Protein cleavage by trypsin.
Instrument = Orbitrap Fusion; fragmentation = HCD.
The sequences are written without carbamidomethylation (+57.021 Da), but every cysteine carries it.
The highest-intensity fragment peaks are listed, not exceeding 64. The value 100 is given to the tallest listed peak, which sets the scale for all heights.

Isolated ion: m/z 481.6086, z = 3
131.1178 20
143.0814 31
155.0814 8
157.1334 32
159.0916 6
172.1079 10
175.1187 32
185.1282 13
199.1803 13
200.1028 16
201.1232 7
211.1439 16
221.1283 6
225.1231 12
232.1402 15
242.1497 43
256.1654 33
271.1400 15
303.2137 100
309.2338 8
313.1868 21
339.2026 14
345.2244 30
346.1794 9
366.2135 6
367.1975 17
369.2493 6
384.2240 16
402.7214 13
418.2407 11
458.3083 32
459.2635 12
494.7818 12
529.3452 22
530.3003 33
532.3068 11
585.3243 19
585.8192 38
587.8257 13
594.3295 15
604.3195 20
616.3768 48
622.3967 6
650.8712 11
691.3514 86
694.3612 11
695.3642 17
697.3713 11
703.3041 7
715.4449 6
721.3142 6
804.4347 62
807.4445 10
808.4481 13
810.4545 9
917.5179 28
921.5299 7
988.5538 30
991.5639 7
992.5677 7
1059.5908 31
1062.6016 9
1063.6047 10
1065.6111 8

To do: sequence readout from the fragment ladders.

The 3+ precursor at m/z 481.6086 corresponds to a neutral mass of 1441.804 Da.

With water plus a proton (19.018) as the starting point, the y ladder from the C-terminus reads:
y1 175.1187: +156.1009 = R
y2 303.2137: +128.0950 = K
y3 418.2407: +115.0270 = D
y4 604.3195: +186.0788 = W
y5 691.3514: +87.0319 = S
y6 804.4347: +113.0833 = L/I
y7 917.5179: +113.0832 = L/I
y8 988.5538: +71.0359 = A
y9 1059.5908: +71.0370 = A
Step from the final y ion to the whole peptide (MH+): 383.22 = an unread stretch

From the N-terminus, the b series, with one proton (1.007) as its origin:
b2 143.0814: +142.0741 = perhaps A + A
b3 256.1654: +113.0840 = L/I
b4 384.2240: +128.0586 = Q

Combined: <142.0741>LQAALLSWDKR. These steps give only the mass of each gap. Mass does not tell L from I, so L stands for either.

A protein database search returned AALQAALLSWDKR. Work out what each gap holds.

AA weighs 142.074, for the gap of 142.0741.
The whole peptide comes to 1441.804 Da, against 1441.804 measured.

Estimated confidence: near certain, 99%
Marked peaks:
mz,ion
143.0814,b2
157.1334,AL-CO internal
159.0916,immonium W
172.1079,QA-CO internal
175.1187,y1
185.1282,AL internal
200.1028,QA internal
201.1232,LS internal
242.1497,LQ internal
256.1654,b3
271.1400,QAA internal
303.2137,y2
313.1868,ALQ internal
346.1794,y5++
366.2135,b4-H2O
367.1975,b4-NH3
369.2493,AALL internal
384.2240,b4
402.7214,y6++
418.2407,y3
459.2635,y7++
494.7818,y8++
530.3003,y9++
585.3243,y10-H2O++
585.8192,y10-NH3++
594.3295,y10++
604.3195,y4
650.8712,y11++
691.3514,y5
804.4347,y6
917.5179,y7
988.5538,y8
1059.5908,y9